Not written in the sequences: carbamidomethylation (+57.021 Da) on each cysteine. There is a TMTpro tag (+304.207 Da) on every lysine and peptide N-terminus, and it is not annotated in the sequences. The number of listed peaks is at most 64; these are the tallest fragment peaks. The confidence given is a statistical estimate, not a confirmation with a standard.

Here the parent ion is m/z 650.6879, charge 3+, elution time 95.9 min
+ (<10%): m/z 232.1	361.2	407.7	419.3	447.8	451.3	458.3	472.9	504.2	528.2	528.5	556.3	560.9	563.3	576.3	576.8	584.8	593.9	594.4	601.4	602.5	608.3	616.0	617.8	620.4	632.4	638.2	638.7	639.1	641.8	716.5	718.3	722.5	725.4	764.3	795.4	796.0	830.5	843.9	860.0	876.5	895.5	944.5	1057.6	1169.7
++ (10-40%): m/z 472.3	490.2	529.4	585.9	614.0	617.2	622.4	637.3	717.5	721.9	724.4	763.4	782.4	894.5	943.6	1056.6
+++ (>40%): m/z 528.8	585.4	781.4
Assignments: 232.1 y2 +GR | 361.2 y3 +E | 490.2 y4 +E | 637.3 y5 +F | 724.4 y6 +S | 781.4 y7 +G | 894.5 y8 +L | 447.8 y8^2 | 504.2 y9^2 +L | 617.2 y11^2 +PE | 717.5 b4 | 943.6 b6 +PE | 1056.6 b7 +L | 528.8 b7^2 | 1169.7 b8 +L | 585.4 b8^2 | 614.0 b9^2 +G | 860.0 b13^2 | 763.4 y7-18 | 876.5 y8-18 | 721.9 b11-18^2 | 472.3 y4-18 or b6^2 | 638.2 y5 isotope | 718.3 b4 isotope | 725.4 y6 isotope | 764.3 y7-18 isotope | 782.4 y7 isotope | 895.5 y8 isotope | 944.5 b6 isotope | 1057.6 b7 isotope
ID: LLADPELLGSFEEGR
Confidence: very high
Also possible: none
Mods: only the fixed ones
Formula: C81[13C]7H141N19[15N]2O28
Theoretical neutral mass: 1949.0430 Da
Error: -0.6 ppm
Intensity explained: 76%
Cleavages seen: 9 of 14
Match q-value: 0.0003
Protein: Putative 6-phospho-beta-glucosidase (KY5_7006, A0A291QKL9)
Species: Streptomyces formicae
Precursor neutral mass: 1949.042 Da
Order not shown by the fragments: L1-D4, P5-E6, G14-R15

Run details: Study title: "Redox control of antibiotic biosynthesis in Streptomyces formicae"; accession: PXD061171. The sample under study is from Streptomyces formicae. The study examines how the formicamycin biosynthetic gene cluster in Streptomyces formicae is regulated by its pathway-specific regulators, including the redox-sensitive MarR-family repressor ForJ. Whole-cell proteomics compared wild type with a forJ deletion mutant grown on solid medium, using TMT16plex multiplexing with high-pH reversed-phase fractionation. Sample conditions: material: whole-cell biomass; medium: SFM agar; time: 5 days growth. Cleaved with trypsin. Instrument = Orbitrap Eclipse; fragmentation = CID. The fragment scans are low resolution (about ±0.5 m/z).